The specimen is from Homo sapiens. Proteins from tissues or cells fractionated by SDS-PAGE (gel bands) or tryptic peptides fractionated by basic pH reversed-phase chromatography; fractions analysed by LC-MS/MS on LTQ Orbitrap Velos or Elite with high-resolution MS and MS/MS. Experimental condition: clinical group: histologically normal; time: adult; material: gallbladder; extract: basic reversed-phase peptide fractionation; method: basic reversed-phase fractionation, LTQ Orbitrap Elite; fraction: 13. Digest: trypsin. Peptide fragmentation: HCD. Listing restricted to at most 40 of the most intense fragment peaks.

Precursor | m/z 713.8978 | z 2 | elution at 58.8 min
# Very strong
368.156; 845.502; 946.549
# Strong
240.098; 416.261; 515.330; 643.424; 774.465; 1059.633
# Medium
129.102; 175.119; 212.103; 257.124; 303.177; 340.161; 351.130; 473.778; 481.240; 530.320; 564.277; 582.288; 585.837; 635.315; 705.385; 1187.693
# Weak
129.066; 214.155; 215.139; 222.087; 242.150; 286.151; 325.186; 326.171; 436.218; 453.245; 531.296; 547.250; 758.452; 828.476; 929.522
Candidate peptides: {"[Gln->pyro-Glu]-QQQLTAMKVLQR": 0.50, "[Gln->pyro-Glu]-QQQLTAMKVIQR": 0.50}
Mass alone cannot separate the I and L versions.
Measured neutral mass: 1425.781 Da
Fragment annotation for the first candidate:
175.12: y1
212.10: a2
214.16: internal QL-CO
215.14: internal LT
222.09: b2-H2O
240.10: b2
242.15: internal QL
257.12: internal QQ
286.15: y2-NH3
303.18: y2
340.16: a3
351.13: b3-NH3
368.16: b3
416.26: y3
453.25: a4
473.78: y8^2
481.24: b4
515.33: y4
530.32: y9^2
564.28: b5-H2O
582.29: b5
585.84: y10-NH3^2
635.32: b6-H2O
643.42: y5
705.39: precursor-NH3^2
774.47: y6
828.48: y7-NH3
845.50: y7
929.52: y8-NH3
946.55: y8
1059.63: y9
1187.69: y10